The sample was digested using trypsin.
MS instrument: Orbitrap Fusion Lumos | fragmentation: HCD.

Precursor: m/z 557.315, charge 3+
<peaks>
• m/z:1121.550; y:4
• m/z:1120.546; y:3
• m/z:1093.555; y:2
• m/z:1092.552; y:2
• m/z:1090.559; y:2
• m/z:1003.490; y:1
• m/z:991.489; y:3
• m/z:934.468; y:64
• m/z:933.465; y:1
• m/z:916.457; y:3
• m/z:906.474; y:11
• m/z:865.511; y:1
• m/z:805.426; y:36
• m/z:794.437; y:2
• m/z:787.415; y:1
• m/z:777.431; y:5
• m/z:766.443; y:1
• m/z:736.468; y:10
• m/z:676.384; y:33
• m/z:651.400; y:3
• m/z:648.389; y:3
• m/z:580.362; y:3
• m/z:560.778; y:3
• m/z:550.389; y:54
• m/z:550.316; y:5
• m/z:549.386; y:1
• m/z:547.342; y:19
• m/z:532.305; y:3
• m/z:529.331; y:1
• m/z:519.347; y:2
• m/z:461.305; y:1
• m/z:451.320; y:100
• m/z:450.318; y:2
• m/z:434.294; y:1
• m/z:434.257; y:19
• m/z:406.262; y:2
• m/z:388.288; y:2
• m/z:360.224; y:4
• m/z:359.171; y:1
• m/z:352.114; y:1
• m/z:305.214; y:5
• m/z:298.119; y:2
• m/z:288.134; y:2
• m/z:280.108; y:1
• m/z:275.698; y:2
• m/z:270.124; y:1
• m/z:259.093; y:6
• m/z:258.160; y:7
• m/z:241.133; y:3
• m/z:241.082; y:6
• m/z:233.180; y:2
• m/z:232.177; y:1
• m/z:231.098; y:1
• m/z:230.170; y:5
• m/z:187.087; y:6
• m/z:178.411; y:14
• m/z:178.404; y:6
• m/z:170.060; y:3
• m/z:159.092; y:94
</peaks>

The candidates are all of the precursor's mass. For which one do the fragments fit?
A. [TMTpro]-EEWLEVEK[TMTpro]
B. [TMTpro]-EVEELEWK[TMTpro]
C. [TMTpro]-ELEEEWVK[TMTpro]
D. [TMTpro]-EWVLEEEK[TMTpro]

C, namely [TMTpro]-ELEEEWVK[TMTpro].

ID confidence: very strong
Peak annotations: W immonium 159.092; internal-EE-28 231.098; internal-EE-18 241.082; internal-EE 259.093; y2(2+) 275.698; cleaved tag 305.214; y3-17(2+) 360.224; a1 406.262; b1 434.257; y1-17 434.294; y1 451.320; a2 519.347; b2-18 529.331; b2 547.342; y2 550.389; a3 648.389; b3 676.384; y3 736.468; a4 777.431; b4-18 787.415; b4 805.426; y4 865.511; a5 906.474; b5-18 916.457; b5 934.468; a6 1092.552; a6 isotope 1093.555; b6 1120.546; b6 isotope 1121.550